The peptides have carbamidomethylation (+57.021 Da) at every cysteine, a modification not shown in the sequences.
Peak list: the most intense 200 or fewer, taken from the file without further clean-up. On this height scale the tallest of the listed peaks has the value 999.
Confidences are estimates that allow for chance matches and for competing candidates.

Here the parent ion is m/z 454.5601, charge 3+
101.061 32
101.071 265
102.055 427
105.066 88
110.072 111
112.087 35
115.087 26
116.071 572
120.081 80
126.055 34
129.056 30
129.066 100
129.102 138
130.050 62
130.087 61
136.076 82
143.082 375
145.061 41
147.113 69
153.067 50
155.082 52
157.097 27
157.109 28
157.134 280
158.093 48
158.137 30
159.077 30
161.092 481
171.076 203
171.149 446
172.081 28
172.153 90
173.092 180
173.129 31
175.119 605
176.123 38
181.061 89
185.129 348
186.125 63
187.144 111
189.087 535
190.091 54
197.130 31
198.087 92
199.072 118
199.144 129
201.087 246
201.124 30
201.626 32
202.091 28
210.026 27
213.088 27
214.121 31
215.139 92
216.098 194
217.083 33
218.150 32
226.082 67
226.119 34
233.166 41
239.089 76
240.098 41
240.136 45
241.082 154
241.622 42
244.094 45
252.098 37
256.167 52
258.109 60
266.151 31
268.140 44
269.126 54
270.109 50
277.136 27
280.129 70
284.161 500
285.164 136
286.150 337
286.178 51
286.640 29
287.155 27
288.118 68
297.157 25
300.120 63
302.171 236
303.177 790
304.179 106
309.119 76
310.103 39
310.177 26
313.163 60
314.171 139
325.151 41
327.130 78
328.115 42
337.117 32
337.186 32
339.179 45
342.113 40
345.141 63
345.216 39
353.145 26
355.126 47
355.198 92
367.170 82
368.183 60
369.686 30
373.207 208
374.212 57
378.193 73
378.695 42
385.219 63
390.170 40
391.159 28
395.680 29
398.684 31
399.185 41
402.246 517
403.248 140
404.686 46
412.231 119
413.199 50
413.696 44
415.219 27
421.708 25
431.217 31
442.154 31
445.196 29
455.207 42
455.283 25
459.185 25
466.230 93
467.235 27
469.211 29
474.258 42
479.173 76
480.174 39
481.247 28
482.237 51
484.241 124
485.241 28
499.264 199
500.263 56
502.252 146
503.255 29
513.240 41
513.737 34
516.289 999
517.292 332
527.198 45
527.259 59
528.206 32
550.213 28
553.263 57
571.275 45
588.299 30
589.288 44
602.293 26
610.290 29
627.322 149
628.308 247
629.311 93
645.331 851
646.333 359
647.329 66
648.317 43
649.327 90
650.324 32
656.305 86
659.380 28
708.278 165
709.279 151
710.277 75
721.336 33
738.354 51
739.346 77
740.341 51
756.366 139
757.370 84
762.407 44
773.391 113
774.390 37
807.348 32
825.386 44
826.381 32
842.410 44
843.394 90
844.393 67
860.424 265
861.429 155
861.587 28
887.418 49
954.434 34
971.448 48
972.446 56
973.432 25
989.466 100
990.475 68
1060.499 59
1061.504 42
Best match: STLAESQENVQR
Confidence: very strong, 99%
Could also be: none
Monoisotopic mass: 1360.6583 Da; Precursor mass error: +0.1 ppm; Cleavages seen: 10 of 11; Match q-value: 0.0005; Precursor neutral mass: 1360.658 Da; Order taken from the database: S1-T2
Labelled peaks:
101.071  Imm-Q
102.055  Imm-E
112.087  Imm-R-NH3
157.109  y1-H2O
157.134  internal LA-CO
158.093  y1-NH3
158.137  internal LA-CO iso1
161.092  a2
171.076  b2-H2O
172.081  b2-H2O iso1
173.092  internal AE-CO
175.119  y1
176.123  y1 iso1
185.129  internal LA
187.144  internal TL-CO
189.087  b2
190.091  b2 iso1
197.130  internal TL-H2O
198.087  internal SQ-H2O
199.072  internal ES-H2O
201.087  internal AE
201.626  y3(2+)
202.091  internal AE iso1
215.139  internal TL
216.098  internal SQ
217.083  internal ES
226.082  internal EN-H2O
240.098  internal QE-H2O
244.094  internal EN
258.109  internal QE
270.109  internal AES-H2O
284.161  b3-H2O
285.164  b3-H2O iso1
286.150  y2-NH3
286.178  internal TLA
287.155  y2-NH3 iso1
288.118  internal AES
302.171  b3
303.177  y2
304.179  y2 iso1
314.171  internal LAE
327.130  internal ESQ-H2O
345.141  internal ESQ
345.216  a4
355.198  b4-H2O
373.207  b4
374.212  b4 iso1
378.193  y6-H2O(2+)
378.695  y6-H2O(2+) iso1
385.219  y3-NH3
402.246  y3
403.248  y3 iso1
415.219  internal TLAE
421.708  y7-H2O(2+)
459.185  internal SQEN
474.258  a5
484.241  b5-H2O
485.241  b5-H2O iso1
499.264  y4-NH3
500.263  y4-NH3 iso1
502.252  b5
503.255  b5 iso1
516.289  y4
517.292  y4 iso1
571.275  b6-H2O
589.288  b6
627.322  y5-H2O
628.308  y5-NH3
629.311  y5-NH3 iso1
645.331  y5
646.333  y5 iso1
756.366  y6-NH3
757.370  y6-NH3 iso1
773.391  y6
774.390  y6 iso1
842.410  y7-H2O
843.394  y7-NH3
844.393  y7-NH3 iso1
860.424  y7
861.429  y7 iso1
971.448  y8-H2O
972.446  y8-NH3
989.466  y8
990.475  y8 iso1
1060.499  y9
1061.504  y9 iso1

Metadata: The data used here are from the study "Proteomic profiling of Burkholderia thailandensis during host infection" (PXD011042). Organisms in this study: Homo sapiens and Burkholderia thailandensis. The sample: extract: total lysate (input); fraction: gel band 9. Peptides were produced with trypsin as the protease. Spectra were acquired on Q Exactive.